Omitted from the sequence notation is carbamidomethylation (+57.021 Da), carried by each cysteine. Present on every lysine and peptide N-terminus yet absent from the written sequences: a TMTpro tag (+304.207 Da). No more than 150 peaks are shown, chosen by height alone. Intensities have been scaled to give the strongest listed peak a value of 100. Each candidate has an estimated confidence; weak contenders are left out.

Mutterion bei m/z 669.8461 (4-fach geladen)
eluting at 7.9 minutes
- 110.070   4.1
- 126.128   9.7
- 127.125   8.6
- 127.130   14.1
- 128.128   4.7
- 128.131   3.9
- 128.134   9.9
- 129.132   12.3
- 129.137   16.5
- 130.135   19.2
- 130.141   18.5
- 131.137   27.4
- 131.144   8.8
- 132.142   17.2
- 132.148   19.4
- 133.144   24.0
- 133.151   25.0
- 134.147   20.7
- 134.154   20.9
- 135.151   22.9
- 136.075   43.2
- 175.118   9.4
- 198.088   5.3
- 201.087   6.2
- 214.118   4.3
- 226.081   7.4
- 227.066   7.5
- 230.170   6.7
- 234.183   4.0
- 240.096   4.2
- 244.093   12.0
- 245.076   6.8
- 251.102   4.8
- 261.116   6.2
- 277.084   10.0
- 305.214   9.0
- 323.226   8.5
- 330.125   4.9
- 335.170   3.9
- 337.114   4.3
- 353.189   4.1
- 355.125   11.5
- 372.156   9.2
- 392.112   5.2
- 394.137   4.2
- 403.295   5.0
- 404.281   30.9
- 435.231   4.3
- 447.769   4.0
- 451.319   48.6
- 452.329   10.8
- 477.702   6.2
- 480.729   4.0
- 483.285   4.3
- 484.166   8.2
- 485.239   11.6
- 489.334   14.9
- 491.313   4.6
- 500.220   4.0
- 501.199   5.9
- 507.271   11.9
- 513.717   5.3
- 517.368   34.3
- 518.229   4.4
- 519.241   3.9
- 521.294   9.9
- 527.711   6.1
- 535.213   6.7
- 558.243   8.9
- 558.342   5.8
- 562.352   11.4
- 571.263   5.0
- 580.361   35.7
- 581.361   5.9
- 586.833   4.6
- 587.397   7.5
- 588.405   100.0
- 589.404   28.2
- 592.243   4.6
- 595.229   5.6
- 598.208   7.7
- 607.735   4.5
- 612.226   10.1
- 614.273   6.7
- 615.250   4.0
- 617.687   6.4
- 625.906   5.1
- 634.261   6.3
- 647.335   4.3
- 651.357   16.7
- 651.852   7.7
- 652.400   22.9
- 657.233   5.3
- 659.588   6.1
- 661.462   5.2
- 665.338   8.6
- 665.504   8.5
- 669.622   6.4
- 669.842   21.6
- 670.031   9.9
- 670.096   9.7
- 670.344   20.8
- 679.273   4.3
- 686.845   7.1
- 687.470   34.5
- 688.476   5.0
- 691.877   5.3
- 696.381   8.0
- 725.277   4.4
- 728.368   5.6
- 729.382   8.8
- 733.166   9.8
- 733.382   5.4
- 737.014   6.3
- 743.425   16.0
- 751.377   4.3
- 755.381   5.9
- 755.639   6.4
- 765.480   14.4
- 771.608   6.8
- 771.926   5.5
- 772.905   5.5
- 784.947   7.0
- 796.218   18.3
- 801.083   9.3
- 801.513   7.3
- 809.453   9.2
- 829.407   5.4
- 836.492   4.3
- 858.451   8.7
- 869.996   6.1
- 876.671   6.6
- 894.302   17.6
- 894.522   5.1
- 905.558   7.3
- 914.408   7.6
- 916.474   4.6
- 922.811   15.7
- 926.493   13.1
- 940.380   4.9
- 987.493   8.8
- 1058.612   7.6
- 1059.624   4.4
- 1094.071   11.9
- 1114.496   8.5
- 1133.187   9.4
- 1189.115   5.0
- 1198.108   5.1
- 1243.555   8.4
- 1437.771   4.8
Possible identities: {"VLAVNQENEQLM[+15.9949]EDYEK": 0.99}
Mods: oxidation on M12
Molecular formula: C103[13C]14H188N24[15N]4O40S
Calculated monoisotopic mass: 2675.3609 Da
Error: -2.1 ppm
Bonds covered: 11 of 16
Order not shown by the fragments: Q6-E7, N8-M12
Fragment ions:
| m/z | ion |
|---|---|
| 126.13 | reporter ion |
| 127.13 | reporter ion |
| 127.13 | reporter ion |
| 128.13 | reporter ion |
| 128.13 | reporter ion |
| 128.13 | reporter ion |
| 129.13 | reporter ion |
| 129.14 | reporter ion |
| 130.14 | reporter ion |
| 130.14 | reporter ion |
| 131.14 | reporter ion |
| 131.14 | reporter ion |
| 132.14 | reporter ion |
| 132.15 | reporter ion |
| 133.14 | reporter ion |
| 133.15 | reporter ion |
| 134.15 | reporter ion |
| 134.15 | reporter ion |
| 135.15 | reporter ion |
| 136.08 | Y immonium |
| 305.21 | cleaved tag |
| 392.11 | int(M[+15.9949]ED) |
| 404.28 | b(1) |
| 451.32 | y(1) |
| 517.37 | b(2) |
| 518.23 | int(EQLM[+15.9949]) |
| 562.35 | y(2)-18 |
| 580.36 | y(2) |
| 581.36 | y(2) iso1 |
| 588.41 | b(3) |
| 589.40 | b(3) iso1 |
| 665.34 | p-18(4+) |
| 669.84 | p(4+) |
| 670.10 | p(4+) iso1 |
| 670.34 | p(4+) iso2 |
| 687.47 | b(4) |
| 688.48 | b(4) iso1 |
| 743.43 | y(3) |
| 801.51 | b(5) |
| 858.45 | y(4) |
| 987.49 | y(5) |
| 1058.61 | b(7) |
| 1059.62 | b(7) iso1 |

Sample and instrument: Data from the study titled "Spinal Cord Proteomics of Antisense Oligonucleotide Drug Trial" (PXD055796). The sample was obtained from Homo sapiens. Experimental condition: run type: fraction series; material: spinal cord tissue; extract: high-pH reversed-phase peptide fraction; fraction: 57. Enzyme used for proteolysis: trypsin. The instrument in this experiment was Orbitrap Astral; ions were fragmented by HCD.